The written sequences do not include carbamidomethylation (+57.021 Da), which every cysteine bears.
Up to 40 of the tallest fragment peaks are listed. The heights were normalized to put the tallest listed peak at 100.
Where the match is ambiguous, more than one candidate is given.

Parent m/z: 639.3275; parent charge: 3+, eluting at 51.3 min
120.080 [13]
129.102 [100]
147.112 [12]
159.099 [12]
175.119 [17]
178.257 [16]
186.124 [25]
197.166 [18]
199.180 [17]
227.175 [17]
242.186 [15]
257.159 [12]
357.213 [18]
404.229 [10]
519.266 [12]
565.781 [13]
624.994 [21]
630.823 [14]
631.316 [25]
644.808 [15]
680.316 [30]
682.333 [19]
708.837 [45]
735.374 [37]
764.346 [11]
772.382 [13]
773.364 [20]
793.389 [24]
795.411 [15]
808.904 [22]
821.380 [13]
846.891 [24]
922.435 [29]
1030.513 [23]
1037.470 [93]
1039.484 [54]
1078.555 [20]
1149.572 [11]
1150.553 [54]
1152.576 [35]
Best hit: (+43.01)-AGKFPSLLTHNENM(+15.99)VAK
Probability correct: 30%
Lower-ranked matches: AGK(+43.01)FPSLLTHNENM(+15.99)VAK [5%]; anything else [65%]
Measured neutral mass: 1914.961 Da
Annotated peaks under the best match:
* 129.102 = y1-H2O
* 735.374 = y13++
* 631.316 = b6
* 808.904 = y14++
* 1078.555 = b10-NH3
* 120.080 = immonium F
* 821.380 = y7
* 147.112 = y1

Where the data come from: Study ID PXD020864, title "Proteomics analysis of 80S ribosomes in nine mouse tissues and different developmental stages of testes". The sample analysed here came from Mus musculus. Conditions of this sample: material: liver; time: adult; extract: 80S ribosome (monosome) proteins. Protease: trypsin. Fragmentation: HCD; instrument: Orbitrap Fusion Lumos.